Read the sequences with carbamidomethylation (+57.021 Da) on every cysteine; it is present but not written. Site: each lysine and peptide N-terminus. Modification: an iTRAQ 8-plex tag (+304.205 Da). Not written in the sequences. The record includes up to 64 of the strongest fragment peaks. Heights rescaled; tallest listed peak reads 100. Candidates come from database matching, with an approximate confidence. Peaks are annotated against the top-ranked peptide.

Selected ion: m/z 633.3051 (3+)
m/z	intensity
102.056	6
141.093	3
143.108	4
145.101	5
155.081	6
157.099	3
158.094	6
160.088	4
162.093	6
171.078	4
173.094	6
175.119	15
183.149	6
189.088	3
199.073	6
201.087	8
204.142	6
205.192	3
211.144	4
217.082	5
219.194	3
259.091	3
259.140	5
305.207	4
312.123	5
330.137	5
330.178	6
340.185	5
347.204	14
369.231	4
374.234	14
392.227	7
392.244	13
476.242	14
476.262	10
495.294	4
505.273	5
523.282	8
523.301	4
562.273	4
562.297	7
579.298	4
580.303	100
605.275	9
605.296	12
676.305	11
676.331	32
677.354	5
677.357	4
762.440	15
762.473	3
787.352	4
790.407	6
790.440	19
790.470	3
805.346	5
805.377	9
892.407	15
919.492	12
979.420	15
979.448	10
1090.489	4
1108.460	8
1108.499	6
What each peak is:
ion	m/z
y(1) +R	175.119
y(3) +AT	347.204
y(4) +E	476.242
y(5) +E	605.296
y(6) +A	676.331
y(7) +E	805.377
y(8) +S	892.407
y(9) +S	979.420
y(10) +E	1108.460
b(1) +S	392.244
b(2) +M	523.282
b(3) +G	580.303
b(4) +P	677.357
b(5) +L	790.440
b(6) +E	919.492
y(1)-NH3	158.094
y(2)-NH3	259.140
y(3)-NH3	330.178
y(7)-H2O	787.352
b(2)-H2O	505.273
b(3)-H2O	562.297
a(2)	495.294
int GP	155.081
int PL-CO	183.149
int ES-CO	189.088
int ES-H2O	199.073
int EA	201.087
int PL	211.144
int ES	217.082
int EE	259.091
int PLE	340.185
Imm-E	102.056
Peptide: SMGPLESSEAEEATR (almost certain, 99%)
Modifications: only the fixed ones
Molecular formula: C70[13C]7H128N21[15N]O31S
Monoisotopic mass: 1896.9042 Da
Precursor error: -5.6 ppm
Bond coverage: 13 of 14
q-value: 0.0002
Precursor neutral mass: 1896.893 Da

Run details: The specimen is from Felis catus. Experimental condition: time: 7 days post-infection. Proteolysis was carried out with trypsin. Acquisition was done on TripleTOF 5600.